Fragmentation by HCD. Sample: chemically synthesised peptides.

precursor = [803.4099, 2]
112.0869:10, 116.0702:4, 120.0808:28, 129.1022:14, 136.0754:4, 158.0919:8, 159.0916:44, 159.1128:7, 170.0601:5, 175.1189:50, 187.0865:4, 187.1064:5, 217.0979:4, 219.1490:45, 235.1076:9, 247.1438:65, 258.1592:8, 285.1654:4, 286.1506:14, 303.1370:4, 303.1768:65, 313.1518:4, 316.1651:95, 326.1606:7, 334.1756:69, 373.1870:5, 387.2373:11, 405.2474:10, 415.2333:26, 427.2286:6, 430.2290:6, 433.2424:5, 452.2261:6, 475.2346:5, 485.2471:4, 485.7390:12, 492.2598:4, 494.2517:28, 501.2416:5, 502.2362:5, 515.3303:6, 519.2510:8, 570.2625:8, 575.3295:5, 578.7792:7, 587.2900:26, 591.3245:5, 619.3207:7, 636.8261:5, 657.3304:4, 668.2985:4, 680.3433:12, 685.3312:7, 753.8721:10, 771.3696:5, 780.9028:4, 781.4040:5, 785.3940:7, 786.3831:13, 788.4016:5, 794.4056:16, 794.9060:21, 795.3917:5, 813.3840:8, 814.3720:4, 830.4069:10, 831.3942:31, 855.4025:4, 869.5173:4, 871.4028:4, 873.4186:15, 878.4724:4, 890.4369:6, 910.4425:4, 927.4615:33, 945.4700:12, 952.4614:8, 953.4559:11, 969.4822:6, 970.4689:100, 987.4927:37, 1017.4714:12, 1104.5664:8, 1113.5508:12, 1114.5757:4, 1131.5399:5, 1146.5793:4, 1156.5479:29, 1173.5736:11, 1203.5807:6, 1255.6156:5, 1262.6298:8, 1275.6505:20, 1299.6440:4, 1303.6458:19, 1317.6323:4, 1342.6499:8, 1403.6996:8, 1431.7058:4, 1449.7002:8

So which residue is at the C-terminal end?
Arginine, written R.

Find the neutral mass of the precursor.
Neutral mass: 1604.805 Da; formula: (m/z − 1.00728) × 2.

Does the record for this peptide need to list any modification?
None.

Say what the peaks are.
imm(R-17) (112.0869); imm(F) (120.0808); y1-17 (158.0919); imm(W) (159.0916); internal-SV-28 (159.1128); y1 (175.1189); internal-SV (187.1064); internal-FS-18 (217.0979); a2 (219.1490); internal-FS (235.1076); b2 (247.1438); y2-18 (285.1654); y2-17 (286.1506); y2 (303.1768); internal-PSGA (313.1518); b3-18 (316.1651); b3 (334.1756); internal-SVW (373.1870); a4 (405.2474); b4-18 (415.2333); b4 (433.2424); y9-18^2 (485.2471); y9-17^2 (485.7390); y9^2 (494.2517); y4-18 (501.2416); y4 (519.2510); y10-17^2 (578.7792); y10^2 (587.2900); a5 (591.3245); b5 (619.3207); y11^2 (636.8261); y12^2 (680.3433); y13^2 (753.8721); b7-18 (785.3940); y7-17 (786.3831); precursor-18^2 (794.4056); precursor-17^2 (794.9060); y8-17 (873.4186); y8 (890.4369); y9-18 (969.4822); y9-17 (970.4689); y9 (987.4927); y10-17 (1156.5479); y10 (1173.5736); y11-17 (1255.6156); a12 (1275.6505); b12 (1303.6458); y12-17 (1342.6499); a13 (1403.6996); b13 (1431.7058)

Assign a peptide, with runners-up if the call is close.
VFSVWPSGARSEQR, 0.99
Looks chimeric with: WRGTPEAYEGLGIR (2+), giving y5 (515.3303); y8 (878.4724); y10 (1104.5664); y12 (1262.6298)